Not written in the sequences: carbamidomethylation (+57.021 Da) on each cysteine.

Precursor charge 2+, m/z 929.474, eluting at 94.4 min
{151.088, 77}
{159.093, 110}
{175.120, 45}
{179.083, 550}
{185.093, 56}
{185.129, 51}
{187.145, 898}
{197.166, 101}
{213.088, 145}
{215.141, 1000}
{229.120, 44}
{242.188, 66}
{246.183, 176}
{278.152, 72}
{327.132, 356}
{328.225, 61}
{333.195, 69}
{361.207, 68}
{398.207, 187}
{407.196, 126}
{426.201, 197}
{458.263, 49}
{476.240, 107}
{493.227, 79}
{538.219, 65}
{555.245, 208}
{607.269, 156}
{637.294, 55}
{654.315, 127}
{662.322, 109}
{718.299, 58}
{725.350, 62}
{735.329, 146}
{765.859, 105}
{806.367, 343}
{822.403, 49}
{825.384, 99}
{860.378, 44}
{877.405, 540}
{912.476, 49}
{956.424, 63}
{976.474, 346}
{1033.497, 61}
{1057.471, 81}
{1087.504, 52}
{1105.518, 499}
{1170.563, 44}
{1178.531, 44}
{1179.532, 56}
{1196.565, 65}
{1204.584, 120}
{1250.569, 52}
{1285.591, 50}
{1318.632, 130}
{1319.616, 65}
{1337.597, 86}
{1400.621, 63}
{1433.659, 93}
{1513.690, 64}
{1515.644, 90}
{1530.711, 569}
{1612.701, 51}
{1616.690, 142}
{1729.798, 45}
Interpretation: TIIPDNVEVAAQNCWK
Estimated confidence: fairly high, 90%
PTMs: only the fixed ones
Bonds covered: 13 of 15
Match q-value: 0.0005
Residues whose order the peaks leave open: T1-I2, W15-K16
Assignments:
{151.088, 77} none
{159.093, 110} W immonium
{175.120, 45} none
{179.083, 550} none
{185.093, 56} int(PD-28)
{185.129, 51} none
{187.145, 898} a2
{197.166, 101} none
{213.088, 145} int(PD)
{215.141, 1000} b2
{229.120, 44} int(VE)
{242.188, 66} none
{246.183, 176} none
{278.152, 72} none
{327.132, 356} int(PDN)
{328.225, 61} b3
{333.195, 69} y2
{361.207, 68} none
{398.207, 187} none
{407.196, 126} none
{426.201, 197} int(PDNV)
{458.263, 49} none
{476.240, 107} none
{493.227, 79} y3
{538.219, 65} none
{555.245, 208} int(PDNVE)
{607.269, 156} y4
{637.294, 55} none
{654.315, 127} int(PDNVEV)
{662.322, 109} none
{718.299, 58} y5-17
{725.350, 62} none
{735.329, 146} y5
{765.859, 105} y13(2+)
{806.367, 343} y6
{822.403, 49} y14(2+)
{825.384, 99} none
{860.378, 44} y7-17
{877.405, 540} y7
{912.476, 49} none
{956.424, 63} none
{976.474, 346} y8
{1033.497, 61} none
{1057.471, 81} none
{1087.504, 52} y9-18
{1105.518, 499} y9
{1170.563, 44} none
{1178.531, 44} none
{1179.532, 56} none
{1196.565, 65} none
{1204.584, 120} y10
{1250.569, 52} none
{1285.591, 50} none
{1318.632, 130} y11
{1319.616, 65} none
{1337.597, 86} none
{1400.621, 63} none
{1433.659, 93} y12
{1513.690, 64} y13-17
{1515.644, 90} none
{1530.711, 569} y13
{1612.701, 51} none
{1616.690, 142} none
{1729.798, 45} none
Another precursor seems to contribute: KITDDDLTMYWDDVK/2 at m/z 929.44, with b2 242.19, y2 246.18, b4 458.26, y4 476.24, y5 662.32, y6 825.38, y7 956.42, b9 1033.50, y8 1057.47, y9 1170.56, b10 1196.57, y10 1285.59, y11 1400.62, y12 1515.64, b13 1612.70, y13 1616.69

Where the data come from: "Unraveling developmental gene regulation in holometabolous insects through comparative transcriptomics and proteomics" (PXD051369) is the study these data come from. Derived from Bombyx mori. Recorded for this sample: material: whole animal; time: egg, freshly laid (white); stage: egg. Peptides were generated by digestion with trypsin. Peptides were fragmented with HCD and the spectra were recorded on Orbitrap Exploris 480.